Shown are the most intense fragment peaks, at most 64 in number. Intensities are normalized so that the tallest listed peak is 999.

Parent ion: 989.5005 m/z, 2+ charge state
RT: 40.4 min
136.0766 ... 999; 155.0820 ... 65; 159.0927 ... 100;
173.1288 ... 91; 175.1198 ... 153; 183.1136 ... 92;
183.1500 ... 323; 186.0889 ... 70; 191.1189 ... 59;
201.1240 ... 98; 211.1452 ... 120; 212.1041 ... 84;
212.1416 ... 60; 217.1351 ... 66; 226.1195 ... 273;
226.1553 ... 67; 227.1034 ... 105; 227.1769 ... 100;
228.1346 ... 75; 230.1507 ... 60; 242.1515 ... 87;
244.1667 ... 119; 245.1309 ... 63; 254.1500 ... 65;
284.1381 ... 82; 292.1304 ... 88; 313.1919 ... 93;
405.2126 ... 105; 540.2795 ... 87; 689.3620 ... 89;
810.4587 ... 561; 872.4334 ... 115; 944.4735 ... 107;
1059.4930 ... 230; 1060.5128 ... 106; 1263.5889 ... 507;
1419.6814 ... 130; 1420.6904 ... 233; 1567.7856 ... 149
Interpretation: IIGQFGVGFYSAFMVADR (0.90)
Modifications: none; Elemental formula: C93H136N22O24S; Precursor mass error: +2.3 ppm; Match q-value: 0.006; Residues the ladder does not order: G3-F5, G6-V7, G8-F9, Y10-D17
Marked peaks:
- 175.1198: y1
- 1059.4930: y9
- 1263.5889: y11
- 1419.6814: y13
- 227.1769: b2
- 136.0766: immonium Y

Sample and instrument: The specimen is from Homo sapiens. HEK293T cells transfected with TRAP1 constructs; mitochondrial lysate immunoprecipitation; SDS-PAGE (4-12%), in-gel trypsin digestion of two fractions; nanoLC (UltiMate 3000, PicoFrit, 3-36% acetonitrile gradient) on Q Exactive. Experimental condition: strain: HEK293T; material: mitochondrial lysate pull-down; treatment: bait: TRAP1 E115A/R402A (low ATPase). Peptides were generated by digestion with trypsin. Acquisition details: instrument Q Exactive, fragmentation HCD.